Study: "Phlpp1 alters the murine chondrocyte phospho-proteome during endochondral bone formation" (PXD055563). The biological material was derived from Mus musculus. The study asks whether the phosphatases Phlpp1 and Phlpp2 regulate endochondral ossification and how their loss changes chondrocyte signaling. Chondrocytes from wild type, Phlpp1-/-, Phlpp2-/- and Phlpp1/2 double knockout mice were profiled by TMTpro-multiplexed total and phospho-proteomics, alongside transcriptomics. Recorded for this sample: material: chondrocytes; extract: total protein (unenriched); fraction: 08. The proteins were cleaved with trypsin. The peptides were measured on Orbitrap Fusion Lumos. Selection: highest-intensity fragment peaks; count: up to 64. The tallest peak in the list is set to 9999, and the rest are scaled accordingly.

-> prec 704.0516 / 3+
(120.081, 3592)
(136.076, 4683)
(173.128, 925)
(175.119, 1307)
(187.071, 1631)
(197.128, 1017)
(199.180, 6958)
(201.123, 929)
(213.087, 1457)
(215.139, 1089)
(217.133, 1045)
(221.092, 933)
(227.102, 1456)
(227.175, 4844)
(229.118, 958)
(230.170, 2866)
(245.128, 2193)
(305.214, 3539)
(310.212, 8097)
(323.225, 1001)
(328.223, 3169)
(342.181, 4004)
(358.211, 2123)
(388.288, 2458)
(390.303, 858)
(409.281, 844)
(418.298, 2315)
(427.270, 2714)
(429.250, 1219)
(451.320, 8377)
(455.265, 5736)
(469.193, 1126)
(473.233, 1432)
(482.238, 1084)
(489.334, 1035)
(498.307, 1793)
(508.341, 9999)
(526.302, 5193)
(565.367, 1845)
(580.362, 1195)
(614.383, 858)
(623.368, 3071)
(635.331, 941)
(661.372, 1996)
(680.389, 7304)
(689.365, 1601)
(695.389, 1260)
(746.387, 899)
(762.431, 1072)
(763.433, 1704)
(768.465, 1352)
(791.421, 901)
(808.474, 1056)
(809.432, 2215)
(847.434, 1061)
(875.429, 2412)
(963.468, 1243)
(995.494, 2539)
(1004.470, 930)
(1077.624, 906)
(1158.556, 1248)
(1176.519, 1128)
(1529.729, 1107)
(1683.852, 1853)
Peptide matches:
* IITVPPFLAYGEEGDGK(tmtpro) 0.99
Chemical formula: C92[13C]7H153N19[15N]2O29
Monoisotopic mass: 2109.1319 Da
Cleavages seen: 11 of 16
Species: Mus musculus
Neutral mass: 2109.133 Da
Order not shown by the fragments: P5-F7, L8-A9, G11-E12
Ions assigned: 451.320 y1; 508.341 y2; 623.368 y3; 680.389 y4; 809.432 y5; 995.494 y7; 1158.556 y8; 1683.852 y13; 227.175 b2; 328.223 b3; 768.465 b7; 791.421 y5-18; 310.212 b3-18; 409.281 b4-18; 199.180 a2; 173.128 internal-TV-28; 187.071 internal-GE; 197.128 internal-VP; 201.123 internal-TV; 215.139 internal-IT; 217.133 internal-PF-28; 221.092 internal-YG; 245.128 internal-PF; 342.181 internal-PPF; 358.211 internal-PFL; 429.250 internal-PFLA; 455.265 internal-PPFL; 526.302 internal-PPFLA; 689.365 internal-PPFLAY; 120.081 immonium F; 136.076 immonium Y; 305.214 intact tag